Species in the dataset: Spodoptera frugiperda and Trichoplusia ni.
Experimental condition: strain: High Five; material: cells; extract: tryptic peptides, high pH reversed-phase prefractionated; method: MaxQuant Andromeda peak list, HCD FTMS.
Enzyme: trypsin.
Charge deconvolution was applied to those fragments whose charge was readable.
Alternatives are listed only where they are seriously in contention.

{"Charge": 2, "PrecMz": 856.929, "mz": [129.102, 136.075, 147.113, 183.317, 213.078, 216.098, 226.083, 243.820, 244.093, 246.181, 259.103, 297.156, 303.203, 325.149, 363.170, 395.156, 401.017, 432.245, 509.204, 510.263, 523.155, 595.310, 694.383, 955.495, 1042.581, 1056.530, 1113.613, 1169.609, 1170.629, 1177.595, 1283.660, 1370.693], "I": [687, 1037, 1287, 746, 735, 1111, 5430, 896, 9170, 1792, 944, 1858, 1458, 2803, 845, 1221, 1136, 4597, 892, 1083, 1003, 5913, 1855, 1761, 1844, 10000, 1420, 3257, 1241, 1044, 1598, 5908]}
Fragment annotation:
147.113  y1
246.181  y2
303.203  y3
432.245  y4
595.310  y5
694.383  y6
955.495  y8
1056.530  y9
1169.609  y10
1283.660  y11
1370.693  y12
244.093  b2
129.102  y1-H2O
226.083  b2-H2O
325.149  b3-H2O
216.098  a2
136.075  Imm-Y
Sequence: ENVSNLTNFVYEGVK (0.99)
Formula: C76H117N19O26
Backbone bonds with an ion: 12 of 14
Residues the ladder does not order: E1-N2, N8-F9